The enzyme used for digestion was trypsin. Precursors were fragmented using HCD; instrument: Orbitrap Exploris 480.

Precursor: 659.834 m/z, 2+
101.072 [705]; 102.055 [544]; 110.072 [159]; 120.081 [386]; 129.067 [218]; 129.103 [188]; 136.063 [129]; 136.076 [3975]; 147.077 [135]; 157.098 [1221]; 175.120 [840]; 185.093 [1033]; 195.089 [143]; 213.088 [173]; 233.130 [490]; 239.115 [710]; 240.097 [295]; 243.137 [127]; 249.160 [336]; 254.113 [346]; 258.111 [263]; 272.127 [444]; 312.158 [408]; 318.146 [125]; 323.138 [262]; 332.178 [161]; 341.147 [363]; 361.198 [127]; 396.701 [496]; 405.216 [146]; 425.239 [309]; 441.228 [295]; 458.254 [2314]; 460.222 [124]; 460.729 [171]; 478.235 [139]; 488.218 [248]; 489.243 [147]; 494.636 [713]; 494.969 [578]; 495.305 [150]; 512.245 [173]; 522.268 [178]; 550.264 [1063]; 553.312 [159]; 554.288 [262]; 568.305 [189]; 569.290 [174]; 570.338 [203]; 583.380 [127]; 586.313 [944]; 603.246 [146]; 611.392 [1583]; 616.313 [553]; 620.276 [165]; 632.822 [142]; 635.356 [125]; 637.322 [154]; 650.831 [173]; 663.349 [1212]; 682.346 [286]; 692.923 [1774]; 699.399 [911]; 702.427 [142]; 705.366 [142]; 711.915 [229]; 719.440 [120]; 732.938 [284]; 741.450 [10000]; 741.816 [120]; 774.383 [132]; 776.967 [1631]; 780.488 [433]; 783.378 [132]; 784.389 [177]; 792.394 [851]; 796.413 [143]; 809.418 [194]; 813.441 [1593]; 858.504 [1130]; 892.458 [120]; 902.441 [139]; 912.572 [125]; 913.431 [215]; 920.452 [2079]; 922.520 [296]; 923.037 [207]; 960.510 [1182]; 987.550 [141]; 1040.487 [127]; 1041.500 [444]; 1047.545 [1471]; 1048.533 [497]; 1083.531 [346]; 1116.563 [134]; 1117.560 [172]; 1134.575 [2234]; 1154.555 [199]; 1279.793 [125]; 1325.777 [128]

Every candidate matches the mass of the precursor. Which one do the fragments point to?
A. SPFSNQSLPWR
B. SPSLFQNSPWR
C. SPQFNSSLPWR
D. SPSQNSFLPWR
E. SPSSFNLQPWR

Best fit: E

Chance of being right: 99%
Fragment matches: {"y1": 175.120, "y2": 361.198, "y3": 458.254, "y4": 586.313, "y5": 699.399, "y6": 813.441, "y7": 960.510, "y8": 1047.545, "y9": 1134.575, "y10^2": 616.313, "b2": 185.093, "b3": 272.127, "b6": 620.276, "y3-NH3": 441.228, "y4-H2O": 568.305, "y4-NH3": 569.290, "y6-NH3": 796.413, "y9-H2O": 1116.563, "y9-NH3": 1117.560, "b3-H2O": 254.113, "b4-H2O": 341.147, "b5-H2O": 488.218, "b6-NH3": 603.246, "a2": 157.098, "p-H2O^2": 650.831, "Imm-Q": 101.072, "Imm-F": 120.081}